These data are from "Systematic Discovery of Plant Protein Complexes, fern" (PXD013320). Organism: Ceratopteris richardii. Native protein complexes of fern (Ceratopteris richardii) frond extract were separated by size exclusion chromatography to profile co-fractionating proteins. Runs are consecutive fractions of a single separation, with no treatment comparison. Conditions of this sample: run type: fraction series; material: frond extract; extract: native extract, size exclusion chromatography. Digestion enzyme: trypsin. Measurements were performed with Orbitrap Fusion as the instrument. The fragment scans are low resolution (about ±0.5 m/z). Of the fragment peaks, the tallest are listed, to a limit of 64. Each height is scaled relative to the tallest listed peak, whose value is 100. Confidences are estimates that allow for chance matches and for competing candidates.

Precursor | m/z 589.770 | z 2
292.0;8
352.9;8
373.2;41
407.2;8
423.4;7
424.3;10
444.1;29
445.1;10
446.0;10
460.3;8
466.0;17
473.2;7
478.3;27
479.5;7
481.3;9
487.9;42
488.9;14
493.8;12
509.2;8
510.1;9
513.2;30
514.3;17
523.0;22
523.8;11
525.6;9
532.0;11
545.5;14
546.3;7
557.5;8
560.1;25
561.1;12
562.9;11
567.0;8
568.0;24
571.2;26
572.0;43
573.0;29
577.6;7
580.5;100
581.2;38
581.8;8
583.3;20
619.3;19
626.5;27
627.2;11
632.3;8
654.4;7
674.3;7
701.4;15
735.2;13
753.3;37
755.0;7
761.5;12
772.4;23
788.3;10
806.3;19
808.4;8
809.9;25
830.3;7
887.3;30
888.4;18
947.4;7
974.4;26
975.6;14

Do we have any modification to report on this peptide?
Nope.

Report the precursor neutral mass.
It is 1177.525 Da, since (m/z − 1.00728) × 2 gives that value.

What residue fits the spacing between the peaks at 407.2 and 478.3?
The match is alanine (A): gap 71.1, residue mass 71.0.

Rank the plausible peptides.
GFSDAEQAPEK
Estimated probability: 99%

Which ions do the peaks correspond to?
580.5 = parent-H2O++ | 572.0 = y5 | 487.9 = y9++ | 373.2 = y3 | 887.3 = y8 | 444.1 = y4 | 478.3 = b5 | 974.4 = y9 | 772.4 = y7 | 806.3 = b8 | 888.4 = y8 isotope | 701.4 = y6 | 975.6 = y9 isotope | 735.2 = b7 | 788.3 = b8-H2O | 445.1 = y4 isotope | 292.0 = b3 | 407.2 = b4 | 460.3 = b5-H2O | 479.5 = b5 isotope

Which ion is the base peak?
The ion observed at m/z 580.5 is parent-H2O++. It represents the whole peptide after loss of water.

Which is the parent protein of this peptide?
acetyl-CoA C-acetyltransferase (KP509_09G040700, A0A8T2TZR1), residues 327 to 337.